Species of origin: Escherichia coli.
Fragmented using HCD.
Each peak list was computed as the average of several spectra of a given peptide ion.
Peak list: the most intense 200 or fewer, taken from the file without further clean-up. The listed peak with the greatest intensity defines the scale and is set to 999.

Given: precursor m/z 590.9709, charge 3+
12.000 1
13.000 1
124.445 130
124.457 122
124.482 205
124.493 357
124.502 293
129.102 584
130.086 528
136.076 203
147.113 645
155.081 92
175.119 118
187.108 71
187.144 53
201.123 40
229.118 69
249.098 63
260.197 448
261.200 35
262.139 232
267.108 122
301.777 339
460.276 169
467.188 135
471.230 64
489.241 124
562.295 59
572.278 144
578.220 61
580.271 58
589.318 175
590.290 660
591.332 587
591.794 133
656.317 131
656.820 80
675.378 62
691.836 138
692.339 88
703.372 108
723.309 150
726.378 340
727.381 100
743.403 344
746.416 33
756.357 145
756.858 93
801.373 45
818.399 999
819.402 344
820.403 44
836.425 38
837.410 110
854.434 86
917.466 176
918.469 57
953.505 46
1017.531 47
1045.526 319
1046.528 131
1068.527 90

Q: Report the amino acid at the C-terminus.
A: K (lysine).

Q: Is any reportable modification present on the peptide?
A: No, none.

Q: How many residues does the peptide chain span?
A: Residue count: 16.

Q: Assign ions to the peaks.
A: 147.113 (y1), 260.197 (y2), 460.276 (y4), 589.318 (y5), 726.378 (y6), 854.434 (y7), 953.505 (y8), 1068.527 (y9), 489.241 (b5), 703.372 (b7), 818.399 (b8), 917.466 (b9), 1045.526 (b10), 656.317 (b12++), 691.836 (b13++), 756.357 (b14++), 129.102 (y1-H2O), 130.086 (y1-NH3), 836.425 (y7-H2O), 837.410 (y7-NH3), 471.230 (b5-H2O), 572.278 (b6-H2O), 801.373 (b8-NH3), 675.378 (a7), 1017.531 (a10), 201.123 (int. LD-CO), 229.118 (int. LD), 249.098 (int. HE-H2O), 267.108 (int. HE), 467.188 (int. HEAE), 261.200 (y2 M+1), 656.820 (b12++ M+1), 692.339 (b13++ M+1), 727.381 (y6 M+1), 756.858 (b14++ M+1), 819.402 (b8 M+1), 820.403 (b8 M+2), 918.469 (b9 M+1), 1046.528 (b10 M+1)

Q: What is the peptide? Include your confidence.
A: RGTSSTLDVQHEAELK (confidence 99%)

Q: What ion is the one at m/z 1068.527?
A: m/z 1068.527 is assigned as y9, that is, the last 9 residues (DVQHEAELK), charge 1+.